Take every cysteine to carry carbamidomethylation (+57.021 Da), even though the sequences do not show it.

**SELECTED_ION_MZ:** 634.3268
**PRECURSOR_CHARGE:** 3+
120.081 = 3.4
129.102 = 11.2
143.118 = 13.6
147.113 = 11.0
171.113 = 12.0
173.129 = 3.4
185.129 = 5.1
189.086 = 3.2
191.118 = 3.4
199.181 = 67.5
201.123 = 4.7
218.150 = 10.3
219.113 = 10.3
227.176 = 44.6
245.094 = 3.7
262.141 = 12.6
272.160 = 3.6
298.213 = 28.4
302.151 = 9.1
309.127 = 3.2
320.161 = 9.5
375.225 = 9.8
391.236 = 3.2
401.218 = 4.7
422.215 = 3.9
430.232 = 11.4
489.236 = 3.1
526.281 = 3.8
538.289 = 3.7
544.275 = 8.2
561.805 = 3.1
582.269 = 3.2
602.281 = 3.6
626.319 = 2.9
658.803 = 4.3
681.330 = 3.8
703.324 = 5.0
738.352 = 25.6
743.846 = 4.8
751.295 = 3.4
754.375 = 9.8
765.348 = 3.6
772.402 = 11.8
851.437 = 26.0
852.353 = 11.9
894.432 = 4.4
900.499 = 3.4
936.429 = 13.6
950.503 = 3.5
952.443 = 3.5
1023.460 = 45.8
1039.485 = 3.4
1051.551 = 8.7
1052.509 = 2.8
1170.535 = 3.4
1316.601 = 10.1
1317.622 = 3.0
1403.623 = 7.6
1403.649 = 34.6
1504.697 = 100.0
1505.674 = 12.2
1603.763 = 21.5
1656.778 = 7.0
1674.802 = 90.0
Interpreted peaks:
147.113 y1
262.141 y2
375.225 y3
538.289 y4
772.402 y6
900.499 y7
1403.649 y12
1504.697 y13
1603.763 y14
1674.802 y15
227.176 b2
298.213 b3
129.102 y1-H2O
743.846 y13-H2O^2+
1656.778 y15-H2O
199.181 a2
143.118 int AV-CO
171.113 int AV
173.129 int VT-CO
185.129 int LA
189.086 int TS
201.123 int VT
272.160 int AVT
489.236 int PYLD
526.281 int KHPY
Suggested sequence: LLAVTSGDDEKHPYLDK
Estimated probability: 99%
Explained intensity: 62% | Cleavages seen: 10 of 16 | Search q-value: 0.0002 | Protein: Phosphatidylinositol-3-phosphatase SAC1 (LOC113494355, A0A7E5VJJ6) | Protein's organism: Trichoplusia ni | Measured neutral mass: 1899.959 Da | Stretches of unproven order: S6-E10, H12-P13

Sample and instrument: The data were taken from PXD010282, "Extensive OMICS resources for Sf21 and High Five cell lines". The study covers Spodoptera frugiperda and Trichoplusia ni. Sample details: strain: High Five; material: cells; extract: tryptic peptides, high pH reversed-phase prefractionated; method: MaxQuant Andromeda peak list, HCD FTMS. Protease for the digest: trypsin. Fragment m/z values are singly charged equivalents where a charge could be assigned, and as recorded otherwise.